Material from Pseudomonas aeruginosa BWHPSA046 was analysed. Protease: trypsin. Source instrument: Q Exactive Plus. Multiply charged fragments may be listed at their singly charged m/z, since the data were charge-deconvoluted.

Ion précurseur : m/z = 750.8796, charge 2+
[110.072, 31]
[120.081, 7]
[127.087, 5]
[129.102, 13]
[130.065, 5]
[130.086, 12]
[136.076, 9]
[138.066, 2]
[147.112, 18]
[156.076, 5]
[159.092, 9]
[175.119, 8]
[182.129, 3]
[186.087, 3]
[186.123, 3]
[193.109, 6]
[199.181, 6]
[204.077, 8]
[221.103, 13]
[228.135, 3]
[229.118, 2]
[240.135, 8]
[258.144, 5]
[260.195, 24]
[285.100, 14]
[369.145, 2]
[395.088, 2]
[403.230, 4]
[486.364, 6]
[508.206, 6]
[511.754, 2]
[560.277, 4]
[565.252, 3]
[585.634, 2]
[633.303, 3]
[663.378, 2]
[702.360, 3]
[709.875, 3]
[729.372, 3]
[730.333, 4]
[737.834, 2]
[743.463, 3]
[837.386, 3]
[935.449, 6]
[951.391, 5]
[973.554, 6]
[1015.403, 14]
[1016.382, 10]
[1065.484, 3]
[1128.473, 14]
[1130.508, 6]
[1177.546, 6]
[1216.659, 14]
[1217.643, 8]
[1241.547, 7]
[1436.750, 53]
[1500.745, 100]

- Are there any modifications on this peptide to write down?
  Yes, the peptide carries oxidation on M2.

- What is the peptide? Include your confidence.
  HM[Oxidation]GWTEAADLIIK (99%)

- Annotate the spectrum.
  147.11 y(1); 260.20 y(2); 486.36 y(4); 743.46 y(7); 973.55 y(9); 1216.66 y(11); 285.10 b(2); 1015.40 b(9); 508.21 b(9)^2+; 1128.47 b(10); 1241.55 b(11); 129.10 y(1)-18; 130.09 y(1)-17; 221.10 b(2)-64; 565.25 b(5)-64; 951.39 b(9)-64; 1500.75 parent; 110.07 H immonium; 159.09 W immonium

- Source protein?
  Isocitrate dehydrogenase [NADP] (icd, Q02NB5), residues 368 to 380.

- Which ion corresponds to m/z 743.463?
  Ion: y(7). m/z: 743.463. Corresponds to the last 7 residues (AADLIIK), charge 1+.